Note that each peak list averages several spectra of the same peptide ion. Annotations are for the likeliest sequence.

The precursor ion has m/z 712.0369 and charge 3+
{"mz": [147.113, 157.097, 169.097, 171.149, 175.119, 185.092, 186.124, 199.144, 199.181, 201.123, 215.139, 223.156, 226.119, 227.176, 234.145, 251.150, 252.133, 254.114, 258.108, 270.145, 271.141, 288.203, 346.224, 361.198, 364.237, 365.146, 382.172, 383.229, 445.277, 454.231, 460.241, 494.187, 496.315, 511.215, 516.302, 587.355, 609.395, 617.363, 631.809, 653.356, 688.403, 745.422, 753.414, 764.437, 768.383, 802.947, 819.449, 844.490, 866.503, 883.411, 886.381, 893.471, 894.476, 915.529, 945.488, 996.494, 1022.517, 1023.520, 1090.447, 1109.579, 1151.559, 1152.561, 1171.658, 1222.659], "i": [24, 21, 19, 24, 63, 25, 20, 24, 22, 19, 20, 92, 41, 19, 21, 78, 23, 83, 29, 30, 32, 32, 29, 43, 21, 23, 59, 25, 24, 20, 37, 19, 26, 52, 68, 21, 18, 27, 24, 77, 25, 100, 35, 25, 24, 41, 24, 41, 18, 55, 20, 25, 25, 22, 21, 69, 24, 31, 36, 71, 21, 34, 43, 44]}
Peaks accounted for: 175.119 [y1]; 252.133 [int PAT-H2O]; 270.145 [int PAT]; 288.203 [y2]; 383.229 [int PATI]; 496.315 [int PATIL]; 516.302 [y4]; 609.395 [int PATILL]; 653.356 [y5]; 768.383 [y6]; 802.947 [y14(2+)]; 883.411 [y7]; 996.494 [y8]; 1109.579 [y9]; 1222.659 [y10]
Proposed peptide: [Propionamide]-SNQEPATILLIDDHPMLR
Conf.: 0.99
Modified residues: propionamide on the N-terminus | Chemical formula: C92H152N26O30S | Theoretical neutral mass: 2133.0888 Da | Order taken from the database: S1-E4, P5-I8, P15-M16

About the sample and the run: Taxonomy: Escherichia coli. Fragmentation technique: HCD.